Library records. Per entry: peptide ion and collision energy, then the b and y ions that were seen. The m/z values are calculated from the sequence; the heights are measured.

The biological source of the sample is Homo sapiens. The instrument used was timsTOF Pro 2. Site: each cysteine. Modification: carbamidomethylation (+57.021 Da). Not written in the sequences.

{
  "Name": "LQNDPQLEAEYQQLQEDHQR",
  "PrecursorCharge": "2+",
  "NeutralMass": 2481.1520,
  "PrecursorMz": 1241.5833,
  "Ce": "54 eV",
  "peaks": [[440.236, 100, "y3"], [1181.566, 74, "y9"], [684.306, 68, "y5"], [696.331, 50, "b6"], [938.458, 49, "b8"], [809.415, 42, "b7"], [1473.672, 39, "y11"], [812.365, 24, "y6"]]
}

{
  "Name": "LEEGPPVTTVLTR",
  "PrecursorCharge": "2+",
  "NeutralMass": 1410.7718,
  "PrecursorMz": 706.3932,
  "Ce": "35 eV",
  "peaks": [[690.414, 100, "y6"], [886.536, 81, "y8"], [983.588, 79, "y9"], [526.251, 54, "b5"], [243.134, 36, "b2"], [372.177, 33, "b3"], [429.198, 33, "b4"], [488.319, 32, "y4"], [389.251, 30, "y3"], [1169.652, 30, "y11"], [789.483, 28, "y7"], [1040.610, 26, "y10"], [276.167, 24, "y2"], [589.367, 20, "y5"], [823.420, 20, "b8"], [1023.536, 19, "b10"], [722.372, 17, "b7"], [1298.695, 10, "y12"]]
}

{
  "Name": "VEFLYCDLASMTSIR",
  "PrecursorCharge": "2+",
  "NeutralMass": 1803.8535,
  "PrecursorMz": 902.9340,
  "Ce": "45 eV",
  "peaks": [[694.355, 100, "y6"], [288.203, 62, "y2"], [878.476, 62, "y8"], [489.271, 58, "b4"], [652.334, 55, "b5"], [1153.534, 52, "y10"], [376.187, 50, "b3"], [765.392, 47, "y7"], [476.283, 46, "y4"], [375.235, 42, "y3"], [993.503, 40, "y9"], [812.365, 29, "b6"], [607.323, 24, "y5"], [1430.633, 23, "b12"], [1316.597, 18, "y11"], [927.392, 11, "b7"], [1576.750, 8, "y13"]]
}

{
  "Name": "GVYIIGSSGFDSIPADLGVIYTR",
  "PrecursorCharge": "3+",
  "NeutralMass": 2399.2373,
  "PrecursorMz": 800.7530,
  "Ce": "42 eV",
  "peaks": [[433.245, 100, "b4"], [1104.605, 75, "y10"], [320.160, 74, "b3"], [821.488, 68, "y7"], [552.806, 65, "y10 2+"], [276.167, 65, "y2"], [1007.552, 48, "y9"], [708.404, 46, "y6"], [834.436, 46, "b9"], [777.414, 41, "b8"], [439.230, 38, "y3"], [603.350, 38, "b6"], [651.382, 36, "y5"], [936.515, 33, "y8"], [1183.563, 32, "b12"], [546.329, 31, "b5"], [690.382, 29, "b7"], [1304.721, 29, "y12"], [1217.689, 24, "y11"], [1096.531, 23, "b11"], [552.314, 17, "y4"], [981.504, 15, "b10"]]
}

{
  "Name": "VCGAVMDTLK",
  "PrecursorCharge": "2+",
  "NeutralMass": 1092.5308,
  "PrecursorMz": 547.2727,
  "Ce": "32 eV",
  "peaks": [[607.312, 100, "y5"], [476.271, 81, "y4"], [706.380, 78, "y6"], [834.439, 76, "y8"], [388.165, 68, "b4"], [994.470, 66, "y9"], [777.417, 52, "y7"], [733.301, 37, "b7"]]
}

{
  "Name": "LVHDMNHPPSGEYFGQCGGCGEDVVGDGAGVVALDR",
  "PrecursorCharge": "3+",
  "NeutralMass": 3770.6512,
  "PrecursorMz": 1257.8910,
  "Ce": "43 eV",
  "peaks": [[1122.456, 100, "b20 2+"], [474.267, 95, "y4"], [573.336, 68, "y5"], [857.484, 60, "y9"], [1029.532, 58, "y11"], [1463.143, 54, "y29 2+"], [985.420, 52, "b17 2+"], [1342.696, 50, "y14"], [521.250, 48, "b9 2+"], [1322.536, 48, "b24 2+"], [800.462, 45, "y8"], [1227.669, 39, "y13"], [1128.601, 39, "y12"]]
}

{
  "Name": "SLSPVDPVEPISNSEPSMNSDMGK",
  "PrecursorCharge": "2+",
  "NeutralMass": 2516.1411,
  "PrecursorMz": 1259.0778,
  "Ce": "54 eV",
  "peaks": [[651.277, 100, "y6"], [484.277, 96, "b5"], [450.202, 78, "y4"], [599.304, 78, "b6"], [288.155, 67, "b3"], [1095.445, 62, "y10"], [869.349, 51, "y8"], [924.467, 51, "b9"], [795.425, 44, "b8"], [537.234, 43, "y5"], [966.402, 22, "y9"], [1383.552, 17, "y13"]]
}

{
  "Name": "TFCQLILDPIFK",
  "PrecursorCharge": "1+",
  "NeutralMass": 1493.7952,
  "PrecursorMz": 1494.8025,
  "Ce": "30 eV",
  "peaks": [[763.381, 100, "b6"], [1246.686, 57, "y10"], [504.318, 46, "y4"], [650.297, 34, "b5"], [845.513, 15, "y7"]]
}

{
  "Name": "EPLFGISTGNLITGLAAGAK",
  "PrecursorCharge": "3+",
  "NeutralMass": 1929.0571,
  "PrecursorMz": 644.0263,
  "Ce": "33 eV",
  "peaks": [[688.399, 100, "y8"], [587.351, 34, "y7"], [657.361, 34, "b6"], [487.255, 33, "b4"], [852.488, 28, "y18 2+"], [914.567, 27, "y10"], [275.171, 26, "y3"], [294.179, 24, "y7 2+"], [544.277, 23, "b5"], [1242.673, 22, "b12"], [530.330, 22, "y6"], [845.440, 20, "b8"], [417.246, 19, "y5"], [902.462, 19, "b9"], [744.393, 18, "b7"], [801.483, 18, "y9"], [637.359, 17, "y14 2+"], [1028.610, 14, "y11"], [1129.589, 12, "b11"], [722.412, 12, "y16 2+"], [1016.505, 10, "b10"], [346.208, 5, "y4"]]
}

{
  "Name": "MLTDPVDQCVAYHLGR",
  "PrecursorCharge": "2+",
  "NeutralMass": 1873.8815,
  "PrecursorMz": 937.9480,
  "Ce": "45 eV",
  "peaks": [[482.283, 100, "y4"], [975.483, 93, "y8"], [815.452, 71, "y7"], [461.206, 66, "b4"], [716.384, 65, "y6"], [345.224, 55, "y3"], [1103.542, 53, "y9"], [1414.690, 47, "y12"], [1529.717, 46, "y13"], [1218.568, 44, "y10"], [772.355, 43, "b7"], [645.347, 34, "y5"], [558.259, 33, "b5"], [1317.637, 6, "y11"]]
}

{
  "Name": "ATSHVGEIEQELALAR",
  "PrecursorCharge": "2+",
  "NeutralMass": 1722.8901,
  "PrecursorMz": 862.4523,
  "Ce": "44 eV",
  "peaks": [[496.251, 100, "b5"], [397.183, 91, "b4"], [430.277, 60, "y4"], [1181.543, 54, "b11"], [1228.653, 54, "y11"], [795.400, 52, "b8"], [682.315, 48, "b7"], [929.505, 48, "y8"], [1042.589, 46, "y9"], [1327.722, 45, "y12"], [800.462, 44, "y7"], [553.273, 36, "b6"], [672.404, 35, "y6"], [543.361, 32, "y5"], [1171.632, 21, "y10"], [1365.664, 13, "b13"], [1052.501, 9, "b10"], [260.124, 4, "b3"], [1478.749, 4, "b14"]]
}

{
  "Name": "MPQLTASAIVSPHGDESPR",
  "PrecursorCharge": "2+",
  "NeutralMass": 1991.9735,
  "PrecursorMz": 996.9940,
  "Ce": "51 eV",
  "peaks": [[981.438, 100, "y9"], [642.328, 99, "b6"], [357.159, 93, "b3"], [1080.507, 79, "y10"], [488.246, 75, "y4"], [1193.591, 56, "y11"], [913.481, 46, "b9"]]
}